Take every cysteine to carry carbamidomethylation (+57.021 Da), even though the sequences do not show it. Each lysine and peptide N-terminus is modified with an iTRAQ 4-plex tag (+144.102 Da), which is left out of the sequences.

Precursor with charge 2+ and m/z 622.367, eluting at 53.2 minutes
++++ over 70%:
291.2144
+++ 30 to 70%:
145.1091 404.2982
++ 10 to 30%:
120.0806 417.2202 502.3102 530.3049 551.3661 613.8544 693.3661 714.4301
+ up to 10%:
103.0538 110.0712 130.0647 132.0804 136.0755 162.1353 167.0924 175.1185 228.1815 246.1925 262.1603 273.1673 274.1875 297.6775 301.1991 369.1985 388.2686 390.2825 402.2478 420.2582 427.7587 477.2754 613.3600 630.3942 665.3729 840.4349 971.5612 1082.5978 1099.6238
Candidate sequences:
1) QSGLYFIK - almost certain
Modifications: only the fixed ones
Bond coverage: 6 of 7
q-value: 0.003
From protein: Fibrinogen gamma chain (FGG, P02679)
Residues: 189-196
Species: Homo sapiens
Residues whose order the peaks leave open: S2-G3
Interpreted peaks:
mz,ion
291.2144,y1+
404.2982,y2+
145.1091,intact tag
551.3661,y3+
613.8544,parent-NH3++
530.3049,b4+
502.3102,a4+
714.4301,y4+
693.3661,b5+
417.2202,b3+
120.0806,Imm-F
136.0755,Imm-Y
273.1673,b1+
840.4349,b6+
971.5612,y7+
613.3600,parent-H2O++
665.3729,a5+
274.1875,y1-NH3+

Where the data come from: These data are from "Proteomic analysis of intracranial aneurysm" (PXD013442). Organism of origin: Homo sapiens. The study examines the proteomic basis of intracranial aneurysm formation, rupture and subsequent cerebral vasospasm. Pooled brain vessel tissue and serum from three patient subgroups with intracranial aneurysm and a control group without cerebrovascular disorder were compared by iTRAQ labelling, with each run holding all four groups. The sample: material: brain vessel tissue; groups in itraq mix: control and three intracranial aneurysm subgroups (pooled). Digestion of the proteins employed trypsin. Acquired on LTQ Orbitrap with HCD.